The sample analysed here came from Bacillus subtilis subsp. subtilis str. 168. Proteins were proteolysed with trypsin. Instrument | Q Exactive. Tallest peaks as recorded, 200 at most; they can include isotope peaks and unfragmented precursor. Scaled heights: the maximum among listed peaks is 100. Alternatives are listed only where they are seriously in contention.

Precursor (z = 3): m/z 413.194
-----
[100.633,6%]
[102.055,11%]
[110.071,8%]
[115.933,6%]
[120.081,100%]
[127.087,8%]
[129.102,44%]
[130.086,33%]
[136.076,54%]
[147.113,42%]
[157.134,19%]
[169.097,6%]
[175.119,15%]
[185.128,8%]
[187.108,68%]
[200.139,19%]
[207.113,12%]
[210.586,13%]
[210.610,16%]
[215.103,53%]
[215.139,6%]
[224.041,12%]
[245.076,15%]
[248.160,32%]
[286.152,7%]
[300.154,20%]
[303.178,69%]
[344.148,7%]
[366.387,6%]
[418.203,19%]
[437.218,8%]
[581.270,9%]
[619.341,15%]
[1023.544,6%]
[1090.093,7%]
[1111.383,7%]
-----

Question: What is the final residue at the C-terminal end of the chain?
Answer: Residue: arginine (R).

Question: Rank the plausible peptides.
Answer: DVVDEVYDQR - 0.99

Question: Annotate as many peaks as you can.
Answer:
m/z 102.055: imm. E
m/z 136.076: imm. Y
m/z 175.119: y1
m/z 187.108: a2
m/z 215.103: b2
m/z 286.152: y2-NH3
m/z 303.178: y2
m/z 344.148: VDE internal
m/z 418.203: y3
m/z 581.270: y4

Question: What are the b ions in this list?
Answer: b2.

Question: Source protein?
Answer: Transcription termination/antitermination protein NusA (nusA, P32727), residues 63 to 72.

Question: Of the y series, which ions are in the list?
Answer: y1, y2, y3 and y4.